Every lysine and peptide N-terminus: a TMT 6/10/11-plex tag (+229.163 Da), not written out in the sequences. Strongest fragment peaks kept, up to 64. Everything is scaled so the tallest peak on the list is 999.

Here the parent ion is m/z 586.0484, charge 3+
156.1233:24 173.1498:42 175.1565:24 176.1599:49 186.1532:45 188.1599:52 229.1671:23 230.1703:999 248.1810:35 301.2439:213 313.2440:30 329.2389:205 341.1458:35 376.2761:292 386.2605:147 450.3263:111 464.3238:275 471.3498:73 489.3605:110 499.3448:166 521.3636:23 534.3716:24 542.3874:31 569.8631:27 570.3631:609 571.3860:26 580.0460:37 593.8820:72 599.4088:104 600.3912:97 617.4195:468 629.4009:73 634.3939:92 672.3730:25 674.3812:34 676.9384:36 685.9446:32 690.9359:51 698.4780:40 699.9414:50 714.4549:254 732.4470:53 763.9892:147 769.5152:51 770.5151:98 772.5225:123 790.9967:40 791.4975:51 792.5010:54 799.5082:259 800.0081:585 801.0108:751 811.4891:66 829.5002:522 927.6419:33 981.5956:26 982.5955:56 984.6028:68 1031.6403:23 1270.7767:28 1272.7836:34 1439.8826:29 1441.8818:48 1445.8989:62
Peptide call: VGLAKPDQLK
Estimated probability: 99%
Lower-ranked matches: -
Modified residues: only the fixed ones
Elemental formula: C72[13C]12H145N16[15N]3O20
Mass error: +0.4 ppm
Matched intensity: 62%
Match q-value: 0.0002
Source protein: Eukaryotic translation initiation factor eIF1 (eIF1, Q9VZS3)
Position in protein: 97-106
Species: Drosophila melanogaster
Residues whose order the peaks leave open: none
Assignments: 376.2761 y1; 489.3605 y2; 617.4195 y3; 732.4470 y4; 829.5002 y5; 593.8820 y6^2+; 629.4009 y7^2+; 685.9446 y8^2+; 714.4549 y9^2+; 329.2389 b1; 386.2605 b2; 499.3448 b3; 927.6419 b5; 464.3238 b5^2+; 570.3631 b7^2+; 634.3939 b8^2+; 690.9359 b9^2+; 599.4088 y3-18; 600.3912 y3-17; 811.4891 y5-18; 676.9384 y8-18^2+; 301.2439 a1; 471.3498 a3; 580.0460 parent-18^3+; 341.1458 int(PDQ); 542.3874 int(LAK); 230.1703 cleaved tag

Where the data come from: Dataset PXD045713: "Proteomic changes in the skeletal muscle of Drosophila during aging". The specimen is from Drosophila melanogaster. Conditions of this sample: run type: fraction series; strain: w1118; material: thorax (skeletal muscle), male; mixed conditions: age 1 week and 8 weeks; fraction: 8. The digesting enzyme was trypsin. Instrument: Orbitrap Fusion, HCD.